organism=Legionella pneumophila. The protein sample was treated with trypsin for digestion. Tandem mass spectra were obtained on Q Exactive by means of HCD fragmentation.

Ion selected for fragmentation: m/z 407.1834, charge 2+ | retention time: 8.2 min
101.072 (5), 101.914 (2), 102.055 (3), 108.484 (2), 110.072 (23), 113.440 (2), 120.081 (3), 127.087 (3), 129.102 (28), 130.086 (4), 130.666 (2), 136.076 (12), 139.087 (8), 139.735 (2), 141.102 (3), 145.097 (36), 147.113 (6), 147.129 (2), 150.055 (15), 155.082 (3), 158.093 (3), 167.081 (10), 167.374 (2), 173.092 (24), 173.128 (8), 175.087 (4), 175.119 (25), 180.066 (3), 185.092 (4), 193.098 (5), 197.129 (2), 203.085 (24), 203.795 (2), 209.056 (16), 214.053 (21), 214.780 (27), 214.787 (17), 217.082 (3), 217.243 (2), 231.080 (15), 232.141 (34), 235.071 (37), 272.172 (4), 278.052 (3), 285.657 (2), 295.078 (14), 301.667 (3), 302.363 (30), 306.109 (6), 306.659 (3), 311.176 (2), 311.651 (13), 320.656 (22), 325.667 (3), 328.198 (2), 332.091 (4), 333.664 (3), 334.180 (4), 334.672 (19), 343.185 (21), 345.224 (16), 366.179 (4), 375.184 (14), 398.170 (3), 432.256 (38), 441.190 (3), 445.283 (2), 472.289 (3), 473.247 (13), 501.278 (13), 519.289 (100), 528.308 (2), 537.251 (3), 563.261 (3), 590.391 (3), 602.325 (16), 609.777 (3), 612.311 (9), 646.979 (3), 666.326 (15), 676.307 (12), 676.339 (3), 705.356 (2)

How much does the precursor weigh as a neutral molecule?
812.352 Da, the result of (m/z minus 1.00728) times 2.

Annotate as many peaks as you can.
- y1+, 175.119
- y2+, 232.141
- y3+, 345.224
- y4+, 432.256
- y5+, 519.289
- y6+, 666.326
- y6++, 333.664
- b2+, 295.078
- y1-NH3+, 158.093
- y3-NH3+, 328.198
- y5-H2O+, 501.278
- y6-CH4SO+, 602.325
- y6-CH4SO++, 301.667
- b2-CH4SO+, 231.080
- prec-CH4SO++, 375.184

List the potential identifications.
M[+15.9949]M[+15.9949]SSLGR
Confidence: 0.99